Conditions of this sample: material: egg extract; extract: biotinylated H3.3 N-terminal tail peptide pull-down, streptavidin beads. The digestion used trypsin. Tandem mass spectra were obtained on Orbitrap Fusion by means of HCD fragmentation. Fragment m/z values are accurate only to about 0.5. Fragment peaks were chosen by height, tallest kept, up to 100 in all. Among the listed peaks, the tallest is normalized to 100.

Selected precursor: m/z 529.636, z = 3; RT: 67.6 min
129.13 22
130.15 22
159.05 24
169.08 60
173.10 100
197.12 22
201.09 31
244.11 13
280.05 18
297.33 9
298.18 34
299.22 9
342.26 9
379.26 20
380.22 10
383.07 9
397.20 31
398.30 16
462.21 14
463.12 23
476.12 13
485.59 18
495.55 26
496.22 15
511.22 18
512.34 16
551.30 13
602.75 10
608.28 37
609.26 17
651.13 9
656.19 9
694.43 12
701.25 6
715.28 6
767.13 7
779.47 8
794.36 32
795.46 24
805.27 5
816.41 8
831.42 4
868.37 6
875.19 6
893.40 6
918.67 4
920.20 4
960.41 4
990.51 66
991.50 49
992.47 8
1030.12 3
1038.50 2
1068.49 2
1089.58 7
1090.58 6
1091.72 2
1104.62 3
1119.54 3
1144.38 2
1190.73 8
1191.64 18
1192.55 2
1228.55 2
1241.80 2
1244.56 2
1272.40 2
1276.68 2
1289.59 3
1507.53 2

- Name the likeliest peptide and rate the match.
    SLPVTVPVWGFKEK 0.99

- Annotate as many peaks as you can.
  129.13 y1-H2O | 159.05 W immonium | 173.10 a2 | 201.09 b2 | 280.05 b3-H2O | 298.18 b3 | 379.26 b4-H2O | 397.20 b4 or b8++ | 463.12 y12+++ | 495.55 y8++ | 551.30 y4 | 608.28 y5 | 609.26 y5 M+1 | 656.19 b12++ | 794.36 y6 | 893.40 y7 | 990.51 y8 | 991.50 y8 M+1 | 1089.58 y9 | 1090.58 y9 M+1 | 1190.73 y10 | 1289.59 y11

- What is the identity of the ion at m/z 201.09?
  The peak at m/z 201.09 is the ion b2, which here means the first 2 residues (SL), charge 1+.

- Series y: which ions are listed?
  y4, y5, y6, y7, y8, y9, y10, y11 and y12.

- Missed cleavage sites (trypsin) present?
  1 altogether: after K12.